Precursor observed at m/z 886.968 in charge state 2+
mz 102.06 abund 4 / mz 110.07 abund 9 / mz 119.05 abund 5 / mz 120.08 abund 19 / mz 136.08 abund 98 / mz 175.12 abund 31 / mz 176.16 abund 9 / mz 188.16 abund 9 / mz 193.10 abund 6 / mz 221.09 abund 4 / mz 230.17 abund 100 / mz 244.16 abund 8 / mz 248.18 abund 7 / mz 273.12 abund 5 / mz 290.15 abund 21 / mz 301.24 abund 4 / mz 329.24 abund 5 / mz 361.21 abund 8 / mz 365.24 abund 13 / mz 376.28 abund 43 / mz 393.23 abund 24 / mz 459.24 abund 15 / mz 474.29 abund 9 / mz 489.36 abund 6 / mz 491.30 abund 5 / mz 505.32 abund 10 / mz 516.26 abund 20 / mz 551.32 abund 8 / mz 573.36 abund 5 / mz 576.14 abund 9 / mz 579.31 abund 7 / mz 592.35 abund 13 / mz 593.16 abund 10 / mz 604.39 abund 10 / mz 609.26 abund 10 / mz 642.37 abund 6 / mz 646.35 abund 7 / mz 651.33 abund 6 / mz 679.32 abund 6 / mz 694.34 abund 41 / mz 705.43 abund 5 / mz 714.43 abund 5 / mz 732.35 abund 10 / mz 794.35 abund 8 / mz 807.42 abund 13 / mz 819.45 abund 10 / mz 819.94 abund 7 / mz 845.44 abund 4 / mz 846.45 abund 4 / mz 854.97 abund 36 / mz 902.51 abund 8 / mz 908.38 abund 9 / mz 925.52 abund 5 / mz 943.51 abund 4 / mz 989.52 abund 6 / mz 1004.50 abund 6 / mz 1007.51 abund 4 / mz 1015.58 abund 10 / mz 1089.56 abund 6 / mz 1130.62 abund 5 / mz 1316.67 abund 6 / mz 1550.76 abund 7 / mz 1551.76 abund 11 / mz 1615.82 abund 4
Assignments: 230.17 is cleaved tag, 136.08 is Imm-Y, 376.28 is y1, 694.34 is b3, 854.97 is precursor-CH4SO^2, 393.23 is b1, 592.35 is y3, 807.42 is b4, 365.24 is a1, 505.32 is y2, 902.51 is y6-CH4SO, 551.32 is a2, 579.31 is b2, 1004.50 is b6-CH4SO, 1130.62 is y8-CH4SO, 705.43 is y4, 102.06 is Imm-E
Hits:
1) [TMT6plex]-YWDLM[Oxidation]NLSEK[TMT6plex] 0.99
PTMs: a TMT 6/10/11-plex tag on the N-terminus, oxidation on M5 and a TMT 6/10/11-plex tag on K10
Monoisotopic mass: 1771.9221 Da
Intensity explained: 53%
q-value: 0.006
From protein: GTP-binding protein 4 (GTPBP4, Q9BZE4)
Residues: 416-425
Species: Homo sapiens
Observed mass: 1771.921 Da
Order not fixed by the main ion series: M5-N6

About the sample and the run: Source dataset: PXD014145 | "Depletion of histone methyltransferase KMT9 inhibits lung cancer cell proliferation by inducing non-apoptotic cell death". Sample organism: Homo sapiens. Sample conditions: strain: A549; material: cells; time: 3 days after transfection; medium: DMEM with 10% fetal calf serum; mixed conditions: siControl and siKMT9alpha knock-down, 4 replicates each. Protease: trypsin. MS instrument: Q Exactive | fragmentation: HCD.